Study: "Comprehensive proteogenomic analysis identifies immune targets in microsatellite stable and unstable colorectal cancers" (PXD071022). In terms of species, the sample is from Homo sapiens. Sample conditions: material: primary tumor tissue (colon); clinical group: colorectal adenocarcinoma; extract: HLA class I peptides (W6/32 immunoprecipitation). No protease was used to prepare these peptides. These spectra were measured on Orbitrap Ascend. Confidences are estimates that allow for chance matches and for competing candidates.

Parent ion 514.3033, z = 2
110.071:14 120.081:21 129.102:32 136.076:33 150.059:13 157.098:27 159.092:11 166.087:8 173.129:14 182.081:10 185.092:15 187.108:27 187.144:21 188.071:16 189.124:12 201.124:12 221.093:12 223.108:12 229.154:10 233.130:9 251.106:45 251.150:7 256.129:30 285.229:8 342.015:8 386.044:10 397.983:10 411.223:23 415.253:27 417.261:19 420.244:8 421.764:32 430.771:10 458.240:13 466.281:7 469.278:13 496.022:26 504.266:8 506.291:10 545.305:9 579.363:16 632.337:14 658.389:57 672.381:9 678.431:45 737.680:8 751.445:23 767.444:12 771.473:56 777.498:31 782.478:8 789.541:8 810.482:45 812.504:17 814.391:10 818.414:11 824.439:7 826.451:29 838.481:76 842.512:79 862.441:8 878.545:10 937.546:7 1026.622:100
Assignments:
y1 +M	150.059
y2 +T	251.106
b4	466.281
b5 +I	579.363
b6 +V	678.431
b7 +V	777.498
b8 +T	878.545
b8-H2O^2+	430.771
imm(H)	110.071
Call: KSIHIVVTM, fairly confident
Mods: none
Formula: C46H82N12O12S
Error: +2.4 ppm
Bonds covered: 5 of 8
From protein: Signaling lymphocytic activation molecule (SLAMF1, Q13291)
Organism: Homo sapiens
Measured neutral mass: 1026.592 Da
Likely co-fragmented peptide: SPALLREAVA (2+, m/z 513.80): b2 185.092, y2 189.124, b3 256.129, y5 545.305, y6 658.389, b7 767.444, y7 771.473, b8 838.481, y8 842.512, b9 937.546